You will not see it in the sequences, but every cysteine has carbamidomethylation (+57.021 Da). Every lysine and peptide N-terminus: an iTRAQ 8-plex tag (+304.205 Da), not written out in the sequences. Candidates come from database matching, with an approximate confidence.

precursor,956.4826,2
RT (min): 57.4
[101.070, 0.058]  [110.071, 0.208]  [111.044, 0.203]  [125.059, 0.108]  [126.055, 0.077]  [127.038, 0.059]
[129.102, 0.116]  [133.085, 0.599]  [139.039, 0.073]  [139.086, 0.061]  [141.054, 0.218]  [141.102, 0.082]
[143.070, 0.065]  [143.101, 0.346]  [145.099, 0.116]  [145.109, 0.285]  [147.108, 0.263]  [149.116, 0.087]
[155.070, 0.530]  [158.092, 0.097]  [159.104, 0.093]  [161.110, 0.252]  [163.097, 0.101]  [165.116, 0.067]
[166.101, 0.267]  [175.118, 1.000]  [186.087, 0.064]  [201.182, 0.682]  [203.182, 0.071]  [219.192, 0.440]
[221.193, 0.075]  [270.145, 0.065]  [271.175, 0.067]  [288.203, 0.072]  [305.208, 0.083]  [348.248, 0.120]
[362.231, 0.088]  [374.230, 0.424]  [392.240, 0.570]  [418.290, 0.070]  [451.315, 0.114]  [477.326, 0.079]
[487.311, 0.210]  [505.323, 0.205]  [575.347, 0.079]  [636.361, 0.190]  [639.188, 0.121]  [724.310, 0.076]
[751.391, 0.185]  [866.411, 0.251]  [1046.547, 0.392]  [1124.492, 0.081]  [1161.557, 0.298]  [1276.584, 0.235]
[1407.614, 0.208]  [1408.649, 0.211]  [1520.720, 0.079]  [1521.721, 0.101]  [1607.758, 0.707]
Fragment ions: y1-NH3 at 158.092; y1 at 175.118; y2-NH3 at 271.175; y2 at 288.203; whole tag at 305.208; b1 at 392.240; a2 at 477.326; b2-H2O at 487.311; b2 at 505.323; y5 at 575.347; b3 at 636.361; b4 at 751.391; b5 at 866.411; y9 at 1046.547; b7 at 1124.492; y10 at 1161.557; y11 at 1276.584; y12 at 1407.614; y13 at 1520.720; y13 isotope at 1521.721; b12-NH3 at 1607.758
Sequence: SLMDDEENVSSLLR
Confidence: secure
Chemical formula: C72[13C]7H134N21[15N]O30S
Mass error: -2.9 ppm
Explained intensity: 43%
Bonds covered: 9 of 13
Protein's organism: Drosophila melanogaster
Order taken from the database: N8-V9, S10-L12

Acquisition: Biological source: Drosophila melanogaster. Sample conditions: material: male reproductive system (testis, accessory gland, ejaculatory duct, ejaculatory bulb); extract: TiO2 phosphopeptide enrichment; mixed conditions: Wolbachia wMel-infected and uninfected males, 3 replicates each. Digest: trypsin. The measurements used Q Exactive HF as the mass spectrometer and HCD for fragmentation.